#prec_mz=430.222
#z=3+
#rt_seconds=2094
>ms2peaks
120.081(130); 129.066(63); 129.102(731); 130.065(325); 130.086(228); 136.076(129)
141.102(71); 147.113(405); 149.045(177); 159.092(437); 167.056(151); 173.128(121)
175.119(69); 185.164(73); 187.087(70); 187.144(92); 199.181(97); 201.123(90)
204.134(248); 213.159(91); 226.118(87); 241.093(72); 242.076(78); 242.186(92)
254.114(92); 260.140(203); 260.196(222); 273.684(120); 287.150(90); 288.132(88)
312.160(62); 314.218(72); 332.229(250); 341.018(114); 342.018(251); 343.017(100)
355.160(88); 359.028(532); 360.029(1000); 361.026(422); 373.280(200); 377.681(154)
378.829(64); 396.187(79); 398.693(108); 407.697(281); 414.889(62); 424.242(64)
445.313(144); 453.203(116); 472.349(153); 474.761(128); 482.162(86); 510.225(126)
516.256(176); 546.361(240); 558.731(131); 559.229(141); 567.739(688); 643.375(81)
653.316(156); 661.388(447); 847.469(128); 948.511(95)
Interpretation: N[-17.0265]SGVTWDTLKGK
Confidence in the match: 65%
Precursor neutral mass: 1287.644 Da
Annotated peaks: 129.102 -> y(1)-H2O | 130.086 -> y(1)-NH3 | 147.113 -> y(1) | 159.092 -> immonium W | 204.134 -> y(2) | 242.076 -> b(3) | 273.684 -> y(5)++ | 314.218 -> y(3)-H2O | 332.229 -> y(3) | 445.313 -> y(4) | 474.761 -> y(8)++ | 546.361 -> y(5) | 643.375 -> y(6)-H2O | 661.388 -> y(6) | 847.469 -> y(7) | 948.511 -> y(8)

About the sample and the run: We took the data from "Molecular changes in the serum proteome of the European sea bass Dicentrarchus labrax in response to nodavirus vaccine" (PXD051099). Origin (species): Dicentrarchus labrax. Experimental condition: material: blood serum. Digest: trypsin. Mass spectrometer: Orbitrap Exploris 480.